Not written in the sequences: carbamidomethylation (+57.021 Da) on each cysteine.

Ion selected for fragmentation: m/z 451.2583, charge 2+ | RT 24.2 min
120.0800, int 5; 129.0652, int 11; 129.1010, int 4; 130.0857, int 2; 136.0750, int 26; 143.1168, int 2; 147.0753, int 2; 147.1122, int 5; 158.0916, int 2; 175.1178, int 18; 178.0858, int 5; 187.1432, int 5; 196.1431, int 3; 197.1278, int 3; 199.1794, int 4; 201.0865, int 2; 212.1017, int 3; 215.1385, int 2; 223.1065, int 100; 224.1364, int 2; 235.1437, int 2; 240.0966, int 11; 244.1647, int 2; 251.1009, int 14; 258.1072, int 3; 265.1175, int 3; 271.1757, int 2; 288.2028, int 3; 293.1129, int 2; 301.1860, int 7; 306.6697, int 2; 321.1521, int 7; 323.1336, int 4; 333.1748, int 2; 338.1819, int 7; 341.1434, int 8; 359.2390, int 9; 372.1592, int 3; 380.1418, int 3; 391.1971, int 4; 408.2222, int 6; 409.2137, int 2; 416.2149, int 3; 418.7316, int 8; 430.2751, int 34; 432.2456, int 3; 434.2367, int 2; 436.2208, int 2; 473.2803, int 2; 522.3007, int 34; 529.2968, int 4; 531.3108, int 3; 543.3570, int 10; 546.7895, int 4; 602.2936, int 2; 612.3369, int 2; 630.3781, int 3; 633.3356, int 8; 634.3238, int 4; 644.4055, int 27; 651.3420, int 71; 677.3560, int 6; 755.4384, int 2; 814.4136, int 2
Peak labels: 430.28 y4; 644.41 y6; 175.12 y1; 240.10 b2-H2O; 543.36 y5; 359.24 y3; 341.14 b3-H2O; 258.11 b2; 288.20 y2; 158.09 y1-NH3; 271.18 y2-NH3; 755.44 y7-NH3
Ranking:
#1 EQTIAALR - high
#2 EQTLAAIR - very low
These differ only by I and L, which have the same mass.
Elemental formula: C38H68N12O13 | Cleavages seen: 6 of 7 | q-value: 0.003 | Order taken from the database: E1-Q2

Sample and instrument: The biological material was derived from Caenorhabditis elegans. Conditions of this sample: material: embryos; treatment: heat stress (26 °C); extract: GFP-Trap immunoprecipitation. The enzyme used for digestion was trypsin. Spectra were acquired by HCD fragmentation; the instrument was Orbitrap Exploris 480.